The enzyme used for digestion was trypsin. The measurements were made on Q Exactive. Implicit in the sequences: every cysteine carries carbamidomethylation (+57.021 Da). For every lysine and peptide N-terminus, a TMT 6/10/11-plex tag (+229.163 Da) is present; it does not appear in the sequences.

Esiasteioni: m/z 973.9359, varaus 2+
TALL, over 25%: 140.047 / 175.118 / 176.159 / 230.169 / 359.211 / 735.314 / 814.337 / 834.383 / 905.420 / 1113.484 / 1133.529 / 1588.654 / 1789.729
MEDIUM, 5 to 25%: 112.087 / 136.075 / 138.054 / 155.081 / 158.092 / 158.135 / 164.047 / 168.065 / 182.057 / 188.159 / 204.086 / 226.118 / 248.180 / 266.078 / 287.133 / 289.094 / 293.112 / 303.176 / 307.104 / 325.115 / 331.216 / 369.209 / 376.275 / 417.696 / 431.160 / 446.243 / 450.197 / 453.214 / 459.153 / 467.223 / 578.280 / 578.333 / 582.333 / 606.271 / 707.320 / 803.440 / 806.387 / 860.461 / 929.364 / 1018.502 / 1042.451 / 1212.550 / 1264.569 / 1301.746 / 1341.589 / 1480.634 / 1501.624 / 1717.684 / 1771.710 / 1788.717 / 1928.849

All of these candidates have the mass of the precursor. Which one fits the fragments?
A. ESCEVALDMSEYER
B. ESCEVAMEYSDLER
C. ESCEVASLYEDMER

Answer: A

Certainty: near certain, 99%
Fragment matches:
R-NH3 immonium	112.087
Y immonium	136.075
y1-NH3	158.092
y1	175.118
intact tag	230.169
y2-NH3	287.133
internal-EY	293.112
a1	331.216
b1	359.211
b2	446.243
y3-NH3	450.197
y3	467.223
a3	578.280
b3	606.271
a4	707.320
b4	735.314
a5	806.387
y6	814.337
b5	834.383
b6	905.420
y7	929.364
b7	1018.502
y8	1042.451
y9	1113.484
b8	1133.529
y10	1212.550
b9	1264.569
y11	1341.589
b11	1480.634
y12	1501.624
y13	1588.654